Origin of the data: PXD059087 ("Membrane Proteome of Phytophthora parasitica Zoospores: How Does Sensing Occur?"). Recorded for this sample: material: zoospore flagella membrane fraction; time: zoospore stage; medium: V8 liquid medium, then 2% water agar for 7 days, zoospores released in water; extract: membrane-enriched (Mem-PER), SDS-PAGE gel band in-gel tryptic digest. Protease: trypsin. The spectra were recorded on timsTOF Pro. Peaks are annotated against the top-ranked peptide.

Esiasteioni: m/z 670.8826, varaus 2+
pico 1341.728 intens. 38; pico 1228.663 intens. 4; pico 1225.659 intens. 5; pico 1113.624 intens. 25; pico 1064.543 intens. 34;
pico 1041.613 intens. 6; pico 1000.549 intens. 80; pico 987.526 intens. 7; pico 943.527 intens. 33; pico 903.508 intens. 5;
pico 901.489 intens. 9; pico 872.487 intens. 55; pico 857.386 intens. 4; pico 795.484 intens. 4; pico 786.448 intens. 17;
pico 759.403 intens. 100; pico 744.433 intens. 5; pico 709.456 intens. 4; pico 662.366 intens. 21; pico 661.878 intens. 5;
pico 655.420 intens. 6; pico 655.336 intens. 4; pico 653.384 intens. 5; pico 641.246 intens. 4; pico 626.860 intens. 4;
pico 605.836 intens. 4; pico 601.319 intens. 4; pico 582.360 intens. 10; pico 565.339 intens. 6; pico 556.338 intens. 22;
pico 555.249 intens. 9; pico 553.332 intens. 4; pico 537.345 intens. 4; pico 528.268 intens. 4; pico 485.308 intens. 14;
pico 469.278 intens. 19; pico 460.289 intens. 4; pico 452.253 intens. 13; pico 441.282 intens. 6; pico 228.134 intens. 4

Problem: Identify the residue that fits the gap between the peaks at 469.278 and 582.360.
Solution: Measured gap 113.082 versus residue mass 113.084: a match to leucine or isoleucine (L/I).

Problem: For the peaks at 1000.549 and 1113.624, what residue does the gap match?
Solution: The residue mass of leucine or isoleucine (L/I) is 113.084, which matches the gap of 113.075.

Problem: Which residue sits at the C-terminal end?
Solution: Arginine, written R.

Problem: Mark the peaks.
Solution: b2 (228.134) | a5 (441.282) | b5-NH3 (452.253) | y4 (460.289) | b5 (469.278) | b6-NH3 (565.339) | b6 (582.360) | y12-NH3(2+) (605.836) | y6-NH3 (655.336) | precursor-H2O(2+) (661.878) | precursor-NH3(2+) (662.366) | y7 (759.403) | y8 (872.487) | y9 (943.527) | y10 (1000.549) | y11 (1113.624)

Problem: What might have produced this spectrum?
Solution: LNIGALSPDVVSR
Probability: 99%
Competing matches: nothing close